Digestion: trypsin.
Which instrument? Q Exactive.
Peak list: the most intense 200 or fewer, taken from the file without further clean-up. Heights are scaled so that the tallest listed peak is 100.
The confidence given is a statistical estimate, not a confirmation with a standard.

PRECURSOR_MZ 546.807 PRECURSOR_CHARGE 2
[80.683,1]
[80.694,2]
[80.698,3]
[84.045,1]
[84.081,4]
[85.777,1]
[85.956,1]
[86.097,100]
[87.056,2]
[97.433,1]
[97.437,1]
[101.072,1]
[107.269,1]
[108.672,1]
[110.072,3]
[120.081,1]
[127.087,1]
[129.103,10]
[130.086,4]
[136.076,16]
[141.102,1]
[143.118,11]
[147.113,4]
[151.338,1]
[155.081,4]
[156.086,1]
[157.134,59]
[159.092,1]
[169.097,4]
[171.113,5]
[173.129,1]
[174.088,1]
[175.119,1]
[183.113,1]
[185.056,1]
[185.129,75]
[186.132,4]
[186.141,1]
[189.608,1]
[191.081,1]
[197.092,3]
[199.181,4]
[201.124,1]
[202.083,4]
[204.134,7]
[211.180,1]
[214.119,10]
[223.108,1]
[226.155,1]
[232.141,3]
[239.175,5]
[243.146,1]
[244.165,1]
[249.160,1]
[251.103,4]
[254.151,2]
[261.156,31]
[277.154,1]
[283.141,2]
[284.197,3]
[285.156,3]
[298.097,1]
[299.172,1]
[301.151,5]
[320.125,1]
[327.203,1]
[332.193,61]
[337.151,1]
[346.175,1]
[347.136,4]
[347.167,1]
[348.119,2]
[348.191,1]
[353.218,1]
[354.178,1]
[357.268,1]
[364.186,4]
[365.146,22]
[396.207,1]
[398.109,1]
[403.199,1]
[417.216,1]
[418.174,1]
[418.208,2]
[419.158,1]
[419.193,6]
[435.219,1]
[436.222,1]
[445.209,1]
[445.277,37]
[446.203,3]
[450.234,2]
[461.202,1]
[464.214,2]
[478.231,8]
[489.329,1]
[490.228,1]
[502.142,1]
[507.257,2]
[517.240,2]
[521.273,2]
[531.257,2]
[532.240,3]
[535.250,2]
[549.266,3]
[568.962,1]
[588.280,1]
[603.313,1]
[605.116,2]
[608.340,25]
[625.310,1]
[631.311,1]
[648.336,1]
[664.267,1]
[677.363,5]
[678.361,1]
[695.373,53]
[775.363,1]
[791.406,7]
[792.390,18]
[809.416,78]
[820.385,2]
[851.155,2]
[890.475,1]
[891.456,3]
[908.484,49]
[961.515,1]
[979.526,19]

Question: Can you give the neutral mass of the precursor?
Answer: Subtract 1.00728 from the m/z and multiply the result by 2: 1091.599 Da.

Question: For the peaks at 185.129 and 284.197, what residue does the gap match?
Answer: For a gap of 99.068, the match is valine (V), with residue mass 99.068.

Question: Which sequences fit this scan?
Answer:
- LAVNSYIAGGK	99%

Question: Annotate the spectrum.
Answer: immonium K-NH3 84.081 | immonium L/I 86.097 | immonium N 87.056 | y1-H2O 129.103 | y1-NH3 130.086 | immonium Y 136.076 | int(AV-CO) 143.118 | y1 147.113 | a2 157.134 | int(AV) 171.113 | int(NS-CO) 174.088 | b2 185.129 | b2 13C 186.132 | int(NS) 202.083 | y2 204.134 | int(VN) 214.119 | int(SY-CO) 223.108 | y3-H2O 243.146 | int(YI-CO) 249.160 | int(SY) 251.103 | y3 261.156 | int(YI) 277.154 | int(VNS-H2O) 283.141 | b3 284.197 | int(AVN) 285.156 | int(IAGG) 299.172 | int(VNS) 301.151 | y4 332.193 | int(SYI-H2O) 346.175 | int(NSY-H2O) 347.136 | y7(2+) 348.191 | int(SYI) 364.186 | int(NSY) 365.146 | y8-H2O(2+) 396.207 | y5 445.277 | int(VNSY) 464.214 | int(NSYI) 478.231 | y6 608.340 | b6-NH3 631.311 | b6 648.336 | y7-H2O 677.363 | y7-H2O 13C 678.361 | y7 695.373 | y8-H2O 791.406 | y8-NH3 792.390 | y8 809.416 | y9-H2O 890.475 | y9-NH3 891.456 | y9 908.484 | y10-H2O 961.515 | y10 979.526

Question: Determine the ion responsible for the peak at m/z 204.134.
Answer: m/z 204.134 = y2; the last 2 residues (GK), charge 1+.

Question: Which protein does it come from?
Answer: Putative 5'-nucleotidase (TPHV1_50079, A0A0B7GVV9, Treponema phagedenis), residues 542 to 552 (not unique: other genes encoding it, 1).

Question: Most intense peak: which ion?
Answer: m/z: 86.097 | Ion: immonium L/I | Description: the immonium ion of leucine or isoleucine